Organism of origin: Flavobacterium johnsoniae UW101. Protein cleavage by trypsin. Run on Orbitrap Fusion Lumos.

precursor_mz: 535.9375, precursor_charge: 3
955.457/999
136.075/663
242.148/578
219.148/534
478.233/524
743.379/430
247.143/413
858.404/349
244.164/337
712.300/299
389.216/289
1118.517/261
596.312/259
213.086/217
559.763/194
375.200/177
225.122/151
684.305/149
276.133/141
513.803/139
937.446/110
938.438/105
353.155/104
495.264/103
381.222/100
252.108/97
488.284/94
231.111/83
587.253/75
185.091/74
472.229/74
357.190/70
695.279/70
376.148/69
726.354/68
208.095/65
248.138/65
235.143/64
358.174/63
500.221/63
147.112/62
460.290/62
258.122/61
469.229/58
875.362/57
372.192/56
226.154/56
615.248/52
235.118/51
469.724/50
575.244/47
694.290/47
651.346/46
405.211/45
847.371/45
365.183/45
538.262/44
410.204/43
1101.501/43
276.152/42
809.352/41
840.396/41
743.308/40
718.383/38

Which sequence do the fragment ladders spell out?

The precursor sits at m/z 535.9375 with charge 3+, so the neutral mass is 1604.791 Da.

y ions in order from the C-terminus, measured from water plus a proton (19.018):
y1 147.112: +128.094 = K
y2 244.164: +97.052 = P
y3 381.222: +137.058 = H
y4 495.264: +114.042 = N
y5 596.312: +101.048 = T
y6 743.379: +147.067 = F
y7 858.404: +115.025 = D
y8 955.457: +97.053 = P
y9 1118.517: +163.060 = Y
What remains between the final y ion and the whole peptide (MH+)? 487.28 = an unresolved gap

b series, read from the N-terminus, starting from a proton (1.007):
b2 242.148: +241.141 = a gap, perhaps L/I + Q
b3 389.216: +147.068 = F
b4 488.284: +99.068 = V
b5 651.346: +163.062 = Y

That gives (241.141 Da)FVYPDFTNHPK; these steps do not settle the rest.

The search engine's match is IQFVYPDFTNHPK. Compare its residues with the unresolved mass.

IQ accounts for the 241.141 gap (calc. 241.143).
Whole peptide: calculated 1604.799 Da, measured 1604.791.

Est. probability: 99%
Annotated peaks: immonium Y at 136.075; y1 at 147.112; internal-PD-CO at 185.091; internal-PD at 213.086; internal-FV-CO at 219.148; b2-NH3 at 225.122; y2-H2O at 226.154; internal-HP at 235.118; b2 at 242.148; y2 at 244.164; internal-FV at 247.143; y4++ at 248.138; internal-NH at 252.108; internal-QF at 276.133; internal-TNH at 353.155; y6++ at 372.192; internal-QFV at 375.200; internal-YPD at 376.148; y3 at 381.222; b3 at 389.216; internal-FVY at 410.204; a4 at 460.290; y8-H2O++ at 469.229; y8-NH3++ at 469.724; y8++ at 478.233; b4 at 488.284; y4 at 495.264; internal-FTNH at 500.221; internal-QFVY at 538.262; y9++ at 559.763; internal-PDFTN at 575.244; y5 at 596.312; b5 at 651.346; internal-PDFTNH at 712.300; y6-NH3 at 726.354; y6 at 743.379; y7-H2O at 840.396; y7 at 858.404; y8-H2O at 937.446; y8-NH3 at 938.438; y8 at 955.457; y9-NH3 at 1101.501; y9 at 1118.517